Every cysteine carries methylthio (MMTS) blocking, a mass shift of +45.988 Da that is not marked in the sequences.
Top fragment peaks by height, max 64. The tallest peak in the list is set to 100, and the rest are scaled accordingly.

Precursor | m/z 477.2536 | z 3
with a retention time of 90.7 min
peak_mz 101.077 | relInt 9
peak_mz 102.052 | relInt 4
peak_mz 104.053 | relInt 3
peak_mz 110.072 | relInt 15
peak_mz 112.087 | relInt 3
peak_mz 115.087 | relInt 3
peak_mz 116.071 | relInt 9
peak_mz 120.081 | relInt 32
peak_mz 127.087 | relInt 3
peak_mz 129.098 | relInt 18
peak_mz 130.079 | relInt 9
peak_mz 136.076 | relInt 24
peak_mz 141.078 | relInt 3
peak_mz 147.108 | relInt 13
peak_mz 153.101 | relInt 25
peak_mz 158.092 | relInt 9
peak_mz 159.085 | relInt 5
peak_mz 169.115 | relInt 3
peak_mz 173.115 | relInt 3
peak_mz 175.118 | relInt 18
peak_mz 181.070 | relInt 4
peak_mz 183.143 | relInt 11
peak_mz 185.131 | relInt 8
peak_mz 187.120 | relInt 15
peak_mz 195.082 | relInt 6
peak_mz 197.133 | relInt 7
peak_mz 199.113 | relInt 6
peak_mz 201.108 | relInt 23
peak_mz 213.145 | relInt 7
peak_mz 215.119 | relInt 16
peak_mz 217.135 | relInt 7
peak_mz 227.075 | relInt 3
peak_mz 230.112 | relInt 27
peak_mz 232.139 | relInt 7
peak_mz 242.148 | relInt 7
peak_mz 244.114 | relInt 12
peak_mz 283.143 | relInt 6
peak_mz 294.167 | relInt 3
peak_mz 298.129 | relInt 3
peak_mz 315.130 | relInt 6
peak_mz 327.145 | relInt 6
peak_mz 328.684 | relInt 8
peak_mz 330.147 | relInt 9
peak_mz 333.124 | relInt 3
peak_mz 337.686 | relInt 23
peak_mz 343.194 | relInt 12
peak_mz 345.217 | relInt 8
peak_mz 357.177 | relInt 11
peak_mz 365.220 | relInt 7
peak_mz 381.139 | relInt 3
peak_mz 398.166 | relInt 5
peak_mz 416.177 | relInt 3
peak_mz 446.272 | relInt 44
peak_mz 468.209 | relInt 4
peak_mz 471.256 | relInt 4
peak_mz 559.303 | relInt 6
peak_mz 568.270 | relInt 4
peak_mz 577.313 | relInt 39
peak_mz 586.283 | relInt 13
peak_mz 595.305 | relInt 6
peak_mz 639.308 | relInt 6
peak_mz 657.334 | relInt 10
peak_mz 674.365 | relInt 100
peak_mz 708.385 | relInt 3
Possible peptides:
* TQLQDAVPMTLGR (99%)
Molecular formula: C60H104N18O20S | Theoretical neutral mass: 1428.7395 Da | Bond coverage: 10 of 12 | Protein match: Aspartate ammonia-lyase (aspA, A0A5T2CP69) | Location: 187-199 | Residues the ladder does not order: T1-Q2, A6-V7
Peak labels: 104.053 immonium M | 112.087 immonium R-NH3 | 158.092 y1-NH3 | 173.115 y3 2+ | 175.118 y1 | 230.112 b2 | 232.139 y2 | 242.148 int. QL | 315.130 int. QDA | 328.684 y6-H2O 2+ | 330.147 int. PMT | 337.686 y6 2+ | 343.194 b3 | 357.177 int. LQD | 446.272 y4 | 471.256 b4 | 559.303 y5-H2O | 568.270 b5-H2O | 577.313 y5 | 586.283 b5 | 639.308 b6-H2O | 657.334 y6-NH3 | 674.365 y6

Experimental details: In terms of species, the sample is from Campylobacter jejuni subsp. jejuni 81116. The sample: strain: 81116; genome: CP000814; material: cells; extract: periplasmic proteins (osmotic shock, TCA precipitation); medium: BHI with 5% fetal bovine serum; time: 16-18 h; setting: microaerobic, 37 °C. For digestion, trypsin was used. The data come from Q Exactive.